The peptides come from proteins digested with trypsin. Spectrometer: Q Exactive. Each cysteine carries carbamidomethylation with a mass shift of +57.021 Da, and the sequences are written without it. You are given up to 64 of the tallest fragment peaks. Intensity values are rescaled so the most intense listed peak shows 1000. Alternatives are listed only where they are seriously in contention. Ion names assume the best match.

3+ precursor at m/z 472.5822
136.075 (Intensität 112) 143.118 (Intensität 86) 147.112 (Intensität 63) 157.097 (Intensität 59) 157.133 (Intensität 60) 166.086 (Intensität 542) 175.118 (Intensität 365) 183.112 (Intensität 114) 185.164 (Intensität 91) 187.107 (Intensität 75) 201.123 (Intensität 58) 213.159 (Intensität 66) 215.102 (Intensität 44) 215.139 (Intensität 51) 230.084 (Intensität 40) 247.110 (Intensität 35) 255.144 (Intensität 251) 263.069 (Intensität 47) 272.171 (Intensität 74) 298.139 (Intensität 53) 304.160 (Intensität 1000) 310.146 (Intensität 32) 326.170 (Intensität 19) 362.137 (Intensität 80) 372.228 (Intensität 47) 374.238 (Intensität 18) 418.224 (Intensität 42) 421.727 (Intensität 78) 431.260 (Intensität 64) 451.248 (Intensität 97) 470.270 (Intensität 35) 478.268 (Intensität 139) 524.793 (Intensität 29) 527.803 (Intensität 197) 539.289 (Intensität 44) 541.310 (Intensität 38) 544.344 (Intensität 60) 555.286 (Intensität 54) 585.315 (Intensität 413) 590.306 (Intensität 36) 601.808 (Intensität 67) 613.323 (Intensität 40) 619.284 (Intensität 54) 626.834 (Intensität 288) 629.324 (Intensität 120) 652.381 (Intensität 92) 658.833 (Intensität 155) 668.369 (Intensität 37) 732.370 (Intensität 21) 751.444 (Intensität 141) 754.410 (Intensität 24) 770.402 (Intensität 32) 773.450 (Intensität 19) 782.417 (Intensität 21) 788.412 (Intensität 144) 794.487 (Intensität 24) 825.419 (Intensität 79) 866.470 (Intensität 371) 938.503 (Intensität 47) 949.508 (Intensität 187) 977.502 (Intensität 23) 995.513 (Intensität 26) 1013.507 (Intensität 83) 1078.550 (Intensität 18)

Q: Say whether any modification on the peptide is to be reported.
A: Yes. To be listed: oxidation on M2.

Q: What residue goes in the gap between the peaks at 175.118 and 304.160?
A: The peaks are 129.042 apart, matching glutamate (E) with residue mass 129.043.

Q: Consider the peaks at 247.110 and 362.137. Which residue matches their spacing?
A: Between the peaks lies a gap of 115.027, matching aspartate (D), for which the residue mass is 115.027.

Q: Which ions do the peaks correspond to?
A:
304.160: y2
585.315: y10^2
175.118: y1
626.834: y11-CH4SO^2
527.803: y9^2
658.833: y11^2
478.268: y8^2
629.324: y5
183.112: b2-CH4SO
451.248: precursor-CH4SO^3
185.164: VL-CO internal
362.137: b3
825.419: y7-NH3
421.727: y7^2
187.107: DV-CO internal
213.159: VL internal
298.139: b3-CH4SO
263.069: M[Oxidation]D internal
938.503: y8-NH3
215.102: DV internal
247.110: b2
326.170: PID internal

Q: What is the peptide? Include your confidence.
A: {"VM[Oxidation]DVLGRPIDER": "secure, 99%"}

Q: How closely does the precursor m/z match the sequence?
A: Using the theoretical m/z of 472.5819, one obtains an error of +0.6 ppm.

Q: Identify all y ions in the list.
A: y1, y2, y5, y7, y8, y9, y10 and y11.